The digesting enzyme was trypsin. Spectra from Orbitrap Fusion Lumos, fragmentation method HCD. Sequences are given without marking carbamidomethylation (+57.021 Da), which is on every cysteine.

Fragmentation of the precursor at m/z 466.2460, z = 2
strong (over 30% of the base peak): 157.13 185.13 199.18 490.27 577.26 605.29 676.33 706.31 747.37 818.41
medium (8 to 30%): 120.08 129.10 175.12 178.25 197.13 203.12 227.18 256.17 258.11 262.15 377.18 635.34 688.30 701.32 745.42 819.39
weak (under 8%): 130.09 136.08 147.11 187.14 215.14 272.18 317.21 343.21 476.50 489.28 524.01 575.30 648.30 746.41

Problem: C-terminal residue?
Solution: Arginine, written R.

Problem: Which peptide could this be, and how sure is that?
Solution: {"LAAADISDR": "near certain"}

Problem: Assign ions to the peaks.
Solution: 175.12 -> y(1) +R, 377.18 -> y(3) +SD, 490.27 -> y(4) +I, 605.29 -> y(5) +D, 676.33 -> y(6) +A, 747.37 -> y(7) +A, 818.41 -> y(8) +A, 185.13 -> b(2) +LA, 256.17 -> b(3) +A, 157.13 -> a(2), 258.11 -> internal AAD

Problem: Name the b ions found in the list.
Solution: b2 and b3.

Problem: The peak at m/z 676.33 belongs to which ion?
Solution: Ion y(6) is the peak at m/z 676.33: the last 6 residues (ADISDR), charge 1+.